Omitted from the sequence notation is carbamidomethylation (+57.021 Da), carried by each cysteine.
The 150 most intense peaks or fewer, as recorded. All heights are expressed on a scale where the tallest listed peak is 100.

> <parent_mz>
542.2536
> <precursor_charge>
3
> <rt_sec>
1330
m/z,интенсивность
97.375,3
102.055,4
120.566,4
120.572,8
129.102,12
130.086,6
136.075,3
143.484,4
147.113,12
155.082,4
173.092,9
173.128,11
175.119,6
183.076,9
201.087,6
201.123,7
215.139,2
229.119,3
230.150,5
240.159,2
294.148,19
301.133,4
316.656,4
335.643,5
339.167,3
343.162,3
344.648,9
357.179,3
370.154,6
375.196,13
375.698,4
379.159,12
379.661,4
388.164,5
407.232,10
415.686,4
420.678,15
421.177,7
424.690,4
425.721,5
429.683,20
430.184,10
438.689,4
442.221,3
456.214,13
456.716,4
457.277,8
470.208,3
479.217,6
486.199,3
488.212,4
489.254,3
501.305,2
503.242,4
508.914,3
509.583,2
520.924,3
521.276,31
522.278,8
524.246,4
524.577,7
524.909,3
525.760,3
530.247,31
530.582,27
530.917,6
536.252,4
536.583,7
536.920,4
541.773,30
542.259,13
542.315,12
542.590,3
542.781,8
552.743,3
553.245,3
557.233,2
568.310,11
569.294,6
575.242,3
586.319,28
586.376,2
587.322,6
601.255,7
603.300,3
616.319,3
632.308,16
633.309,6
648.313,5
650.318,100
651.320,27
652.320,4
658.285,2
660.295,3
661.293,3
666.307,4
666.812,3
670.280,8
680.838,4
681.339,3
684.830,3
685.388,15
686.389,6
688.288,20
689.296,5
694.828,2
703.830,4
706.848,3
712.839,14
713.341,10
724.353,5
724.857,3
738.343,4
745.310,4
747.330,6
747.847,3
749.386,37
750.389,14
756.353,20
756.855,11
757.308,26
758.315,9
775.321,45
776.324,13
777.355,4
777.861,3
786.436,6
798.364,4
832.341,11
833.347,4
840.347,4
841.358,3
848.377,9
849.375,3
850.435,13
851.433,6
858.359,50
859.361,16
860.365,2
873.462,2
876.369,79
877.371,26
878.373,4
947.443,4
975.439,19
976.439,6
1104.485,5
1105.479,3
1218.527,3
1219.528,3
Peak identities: [(102.055, "imm. E"), (129.102, "y(1)-H2O"), (130.086, "y(1)-NH3"), (147.113, "y(1)"), (173.092, "a(2)"), (173.128, "internal-TV-CO"), (183.076, "b(2)-H2O"), (201.087, "b(2)"), (201.123, "internal-TV"), (229.119, "internal-VE"), (230.150, "y(2)-CH4SO"), (294.148, "y(2)"), (301.133, "b(5)²⁺"), (316.656, "y(5)-H2O²⁺"), (335.643, "b(6)-H2O²⁺"), (339.167, "internal-ENL-H2O"), (343.162, "internal-VEN"), (344.648, "b(6)²⁺"), (357.179, "internal-ENL"), (375.196, "y(6)²⁺"), (375.698, "y(6)²⁺+i"), (379.159, "b(7)-H2O²⁺"), (379.661, "b(7)-H2O²⁺+i"), (388.164, "b(7)²⁺"), (407.232, "y(3)"), (425.721, "y(7)²⁺"), (429.683, "b(8)-H2O²⁺"), (430.184, "b(8)-H2O²⁺+i"), (438.689, "b(8)²⁺"), (457.277, "y(4)-CH4SO"), (479.217, "b(9)-H2O²⁺"), (488.212, "internal-SERD"), (520.924, "p-CH4SO³⁺"), (521.276, "y(4)"), (522.278, "y(4)+i"), (536.252, "p-H2O³⁺"), (536.583, "p-NH3³⁺"), (536.920, "p-NH3³⁺+i"), (552.743, "b(10)²⁺"), (553.245, "b(10)²⁺+i"), (586.319, "y(5)-CH4SO"), (587.322, "y(5)-CH4SO+i"), (601.255, "b(5)"), (616.319, "y(11)-CH4SO²⁺"), (632.308, "y(5)-H2O"), (633.309, "y(5)-H2O+i"), (648.313, "y(11)²⁺"), (650.318, "y(5)"), (651.320, "y(5)+i"), (652.320, "y(5)+2i"), (660.295, "a(6)"), (661.293, "a(6)+i"), (666.307, "b(12)²⁺"), (666.812, "b(12)²⁺+i"), (670.280, "b(6)-H2O"), (680.838, "y(12)-CH4SO²⁺"), (681.339, "y(12)-CH4SO²⁺+i"), (685.388, "y(6)-CH4SO"), (686.389, "y(6)-CH4SO+i"), (688.288, "b(6)"), (689.296, "b(6)+i"), (703.830, "y(12)-H2O²⁺"), (712.839, "y(12)²⁺"), (713.341, "y(12)²⁺+i"), (724.353, "y(13)-CH4SO²⁺"), (724.857, "y(13)-CH4SO²⁺+i"), (747.330, "a(7)"), (747.847, "y(13)-NH3²⁺"), (749.386, "y(6)"), (750.389, "y(6)+i"), (756.353, "y(13)²⁺"), (756.855, "y(13)²⁺+i"), (757.308, "b(7)-H2O"), (758.315, "b(7)-H2O+i"), (775.321, "b(7)"), (776.324, "b(7)+i"), (786.436, "y(7)-CH4SO"), (848.377, "a(8)"), (849.375, "a(8)+i"), (850.435, "y(7)"), (851.433, "y(7)+i"), (858.359, "b(8)-H2O"), (859.361, "b(8)-H2O+i"), (860.365, "b(8)-H2O+2i"), (873.462, "y(8)-CH4SO"), (876.369, "b(8)"), (877.371, "b(8)+i"), (878.373, "b(8)+2i"), (947.443, "a(9)"), (975.439, "b(9)"), (976.439, "b(9)+i"), (1104.485, "b(10)"), (1105.479, "b(10)+i"), (1218.527, "b(11)"), (1219.528, "b(11)+i")]
Candidate: [+42.0106]-ASERDSSTVENLM[+15.9949]K
Estimated confidence: 0.85
Runners-up: another sequence or form, 0.15
Calculated mass: 1623.7410 Da
Mass error: -1.3 ppm
Share of listed intensity explained: 76%
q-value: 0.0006
Protein: Condensin complex subunit 1 (dpy-28, Q9U2M1)
Organism: Caenorhabditis elegans
Observed mass: 1623.739 Da

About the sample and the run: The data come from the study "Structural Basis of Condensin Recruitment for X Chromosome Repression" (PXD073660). The origin of the sample is Caenorhabditis elegans. The sample: treatment: BS3 cross-linking; dose: 0.5 mM BS3; extract: in-gel trypsin digest of cross-linked bands. Cleavage enzyme: trypsin. Note that the instrument was Orbitrap Ascend.